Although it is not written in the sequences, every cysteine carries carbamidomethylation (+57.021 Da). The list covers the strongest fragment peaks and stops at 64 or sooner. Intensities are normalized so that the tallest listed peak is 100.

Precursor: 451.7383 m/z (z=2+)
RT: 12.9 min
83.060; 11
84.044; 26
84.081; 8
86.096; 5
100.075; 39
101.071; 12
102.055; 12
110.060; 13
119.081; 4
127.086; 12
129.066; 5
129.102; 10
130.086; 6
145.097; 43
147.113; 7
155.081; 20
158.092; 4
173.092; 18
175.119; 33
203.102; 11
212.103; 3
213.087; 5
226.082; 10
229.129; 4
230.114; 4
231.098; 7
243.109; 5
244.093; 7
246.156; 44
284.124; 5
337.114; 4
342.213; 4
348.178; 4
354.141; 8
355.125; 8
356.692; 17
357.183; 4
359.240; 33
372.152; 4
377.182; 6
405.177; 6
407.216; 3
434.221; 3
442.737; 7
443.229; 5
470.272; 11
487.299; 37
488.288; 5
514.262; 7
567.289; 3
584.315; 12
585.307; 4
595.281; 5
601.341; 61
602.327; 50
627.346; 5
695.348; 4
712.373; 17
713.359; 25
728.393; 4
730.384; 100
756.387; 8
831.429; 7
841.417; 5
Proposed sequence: ATENQLAR
Confidence: likely, 75%
Fragment ions: {"175.119": "y1", "246.156": "y2", "359.240": "y3", "487.299": "y4", "601.341": "y5", "730.384": "y6", "831.429": "y7", "173.092": "b2", "158.092": "y1-NH3", "229.129": "y2-NH3", "342.213": "y3-NH3", "470.272": "y4-NH3", "584.315": "y5-NH3", "712.373": "y6-H2O", "713.359": "y6-NH3", "356.692": "y6-H2O 2+", "357.183": "y6-NH3 2+", "407.216": "y7-H2O 2+", "155.081": "b2-H2O", "284.124": "b3-H2O", "145.097": "a2", "442.737": "prec-H2O 2+", "443.229": "prec-NH3 2+", "203.102": "internal TE-CO", "213.087": "internal TE-H2O", "226.082": "internal EN-H2O", "231.098": "internal TE", "243.109": "internal NQ", "244.093": "internal EN", "354.141": "internal ENQ-H2O", "372.152": "internal ENQ", "84.044": "imm(E-H2O)", "86.096": "imm(L/I)", "101.071": "imm(Q)", "102.055": "imm(E)"}

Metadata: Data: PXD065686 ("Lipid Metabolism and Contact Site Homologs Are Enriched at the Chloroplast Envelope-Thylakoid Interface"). The sample comes from Lathyrus oleraceus. Conditions of this sample: material: chloroplast membrane fraction; extract: sucrose gradient membrane fraction, in-gel tryptic digest. The peptides come from proteins digested with trypsin. Measured on Orbitrap Eclipse.